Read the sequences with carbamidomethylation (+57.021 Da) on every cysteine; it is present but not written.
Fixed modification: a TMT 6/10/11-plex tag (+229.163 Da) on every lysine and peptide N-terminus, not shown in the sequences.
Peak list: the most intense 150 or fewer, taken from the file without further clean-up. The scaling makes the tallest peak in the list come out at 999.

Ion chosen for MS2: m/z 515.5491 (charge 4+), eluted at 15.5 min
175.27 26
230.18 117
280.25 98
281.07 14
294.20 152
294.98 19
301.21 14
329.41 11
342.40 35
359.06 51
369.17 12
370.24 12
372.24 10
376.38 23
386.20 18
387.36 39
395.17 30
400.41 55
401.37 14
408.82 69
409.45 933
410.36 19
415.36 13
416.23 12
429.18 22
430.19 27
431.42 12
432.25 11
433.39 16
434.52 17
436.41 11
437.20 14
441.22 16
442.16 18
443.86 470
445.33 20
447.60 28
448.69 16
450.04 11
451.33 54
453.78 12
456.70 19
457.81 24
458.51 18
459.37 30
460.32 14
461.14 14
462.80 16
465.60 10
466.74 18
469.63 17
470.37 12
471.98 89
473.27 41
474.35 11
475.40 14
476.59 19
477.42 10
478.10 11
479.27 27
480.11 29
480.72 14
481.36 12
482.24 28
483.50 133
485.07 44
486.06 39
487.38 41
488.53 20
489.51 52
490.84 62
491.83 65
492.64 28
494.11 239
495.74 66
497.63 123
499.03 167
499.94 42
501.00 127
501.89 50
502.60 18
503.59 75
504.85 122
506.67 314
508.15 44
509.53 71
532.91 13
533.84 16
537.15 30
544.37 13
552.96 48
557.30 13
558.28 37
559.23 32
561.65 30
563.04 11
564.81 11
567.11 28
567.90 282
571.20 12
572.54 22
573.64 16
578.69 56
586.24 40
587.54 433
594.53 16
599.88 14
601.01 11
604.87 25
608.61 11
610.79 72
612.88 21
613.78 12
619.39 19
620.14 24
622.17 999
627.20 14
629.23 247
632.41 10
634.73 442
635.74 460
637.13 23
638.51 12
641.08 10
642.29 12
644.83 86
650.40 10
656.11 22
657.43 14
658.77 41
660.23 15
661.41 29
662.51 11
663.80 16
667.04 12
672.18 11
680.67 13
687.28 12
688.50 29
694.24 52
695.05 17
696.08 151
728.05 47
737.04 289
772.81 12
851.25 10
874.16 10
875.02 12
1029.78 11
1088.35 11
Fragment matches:
y5++	409.45
y10++	644.83
y11++	688.50
y12++	737.04
b1++	294.20
b4++	443.86
b8++	622.17
b10+++	567.90
b12+++	629.23
y9++ or b1	587.54
Ranking:
* KPSDGSPDTKPSR (probable)
Modifications: only the fixed ones; Calculated mass: 2058.1678 Da; Precursor mass error: -0.2 ppm; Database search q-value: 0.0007; Organism: Homo sapiens; Stretches of unproven order: G5-D8, T9-K10, P11-S12

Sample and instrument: Species: Homo sapiens. Recorded for this sample: run type: fraction series; material: hiPSC-derived pancreatic endocrine cells and adult pancreatic islets (mixed in TMT pool); extract: basic pH reversed-phase peptide fraction. Cleaved with trypsin. The spectra come from Orbitrap Fusion, and fragmentation was by CID. The fragment scans are low resolution (about ±0.5 m/z).